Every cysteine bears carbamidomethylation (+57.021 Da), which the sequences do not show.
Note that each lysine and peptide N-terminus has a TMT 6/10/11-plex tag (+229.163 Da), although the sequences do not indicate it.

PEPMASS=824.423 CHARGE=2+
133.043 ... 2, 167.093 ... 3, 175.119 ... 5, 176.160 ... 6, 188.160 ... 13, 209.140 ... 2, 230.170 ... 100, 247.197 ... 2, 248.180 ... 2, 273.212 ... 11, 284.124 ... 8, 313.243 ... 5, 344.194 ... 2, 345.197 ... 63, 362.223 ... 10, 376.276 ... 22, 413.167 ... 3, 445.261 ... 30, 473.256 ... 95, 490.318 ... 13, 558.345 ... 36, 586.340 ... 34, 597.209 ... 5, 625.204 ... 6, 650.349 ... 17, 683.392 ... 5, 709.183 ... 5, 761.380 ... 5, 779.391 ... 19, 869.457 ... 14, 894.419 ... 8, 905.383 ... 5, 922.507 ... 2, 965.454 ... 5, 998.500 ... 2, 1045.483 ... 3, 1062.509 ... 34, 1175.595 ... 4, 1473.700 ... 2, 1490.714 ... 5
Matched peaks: 376.276 [y1 +K]; 490.318 [y2 +N]; 650.349 [y3 +C]; 779.391 [y4 +E]; 894.419 [y5 +D]; 965.454 [y6 +A]; 1062.509 [y7 +P]; 1175.595 [y8 +L]; 345.197 [b1 +D]; 473.256 [b2 +Q]; 586.340 [b3 +L]; 683.392 [b4 +P]; 869.457 [b6 +AD]; 998.500 [b7 +E]; 761.380 [y4-H2O]; 1045.483 [y7-NH3]; 445.261 [a2]; 558.345 [a3]; 284.124 [internal-PAD]; 413.167 [internal-PADE]; 133.043 [immonium C(cam)]; 230.170 [tag ion]
Ranking:
1. DQLPADECNK (99%)
Modifications: only the fixed ones
Formula: C63[13C]8H116N16[15N]2O24S
Theoretical neutral mass: 1646.8340 Da
Share of listed intensity explained: 86%
Backbone bonds with an ion: 9 of 9
From protein: Stress-70 protein, mitochondrial (Hspa9, P38647)

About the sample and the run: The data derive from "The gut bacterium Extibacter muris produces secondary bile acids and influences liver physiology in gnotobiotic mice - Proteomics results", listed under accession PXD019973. Sample: Mus musculus. Sample details: material: liver. Proteolysis was carried out with trypsin. Measured on Q Exactive HF.